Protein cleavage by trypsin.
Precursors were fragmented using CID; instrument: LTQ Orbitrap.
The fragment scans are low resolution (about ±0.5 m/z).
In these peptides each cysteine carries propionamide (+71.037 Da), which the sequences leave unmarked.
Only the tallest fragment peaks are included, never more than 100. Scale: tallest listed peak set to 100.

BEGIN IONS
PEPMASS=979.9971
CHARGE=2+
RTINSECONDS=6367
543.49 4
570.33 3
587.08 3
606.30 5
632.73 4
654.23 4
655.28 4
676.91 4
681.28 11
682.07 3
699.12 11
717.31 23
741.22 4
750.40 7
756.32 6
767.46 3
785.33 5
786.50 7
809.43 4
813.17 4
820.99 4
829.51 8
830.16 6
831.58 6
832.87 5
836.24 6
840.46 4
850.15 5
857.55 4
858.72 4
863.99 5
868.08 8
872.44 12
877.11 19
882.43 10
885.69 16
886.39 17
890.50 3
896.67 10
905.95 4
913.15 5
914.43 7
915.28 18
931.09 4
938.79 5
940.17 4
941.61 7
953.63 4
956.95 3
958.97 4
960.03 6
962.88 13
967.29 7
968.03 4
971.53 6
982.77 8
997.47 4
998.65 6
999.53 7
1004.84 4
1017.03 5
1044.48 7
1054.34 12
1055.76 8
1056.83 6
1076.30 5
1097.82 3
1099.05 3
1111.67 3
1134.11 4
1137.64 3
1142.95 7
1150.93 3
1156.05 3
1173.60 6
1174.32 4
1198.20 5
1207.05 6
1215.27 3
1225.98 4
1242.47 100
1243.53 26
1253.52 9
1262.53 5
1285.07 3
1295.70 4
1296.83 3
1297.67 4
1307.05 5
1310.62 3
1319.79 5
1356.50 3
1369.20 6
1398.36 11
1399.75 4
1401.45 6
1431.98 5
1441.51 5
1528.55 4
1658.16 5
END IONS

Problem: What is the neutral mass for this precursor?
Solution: It comes to 1957.980 Da, via (m/z − 1.00728) × 2.

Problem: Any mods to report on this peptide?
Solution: Nope.

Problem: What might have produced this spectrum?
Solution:
#1 GWSTEGVPTEEKVQELGL [almost certain]

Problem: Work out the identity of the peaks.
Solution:
699.12 → b7-H2O
717.31 → b7
786.50 → y7
915.28 → b9 or y8
1242.47 → y11
1243.53 → y11 isotope
1398.36 → y13
1528.55 → b14

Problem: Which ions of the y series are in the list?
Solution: y7, y11 and y13.

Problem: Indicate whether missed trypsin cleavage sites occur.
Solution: 1 in total, after K12.

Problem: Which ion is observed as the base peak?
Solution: The ion y11 accounts for m/z 1242.47: the last 11 residues (PTEEKVQELGL), charge 1+.

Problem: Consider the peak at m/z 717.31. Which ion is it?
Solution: m/z 717.31, ion b7, the first 7 residues (GWSTEGV), charge 1+.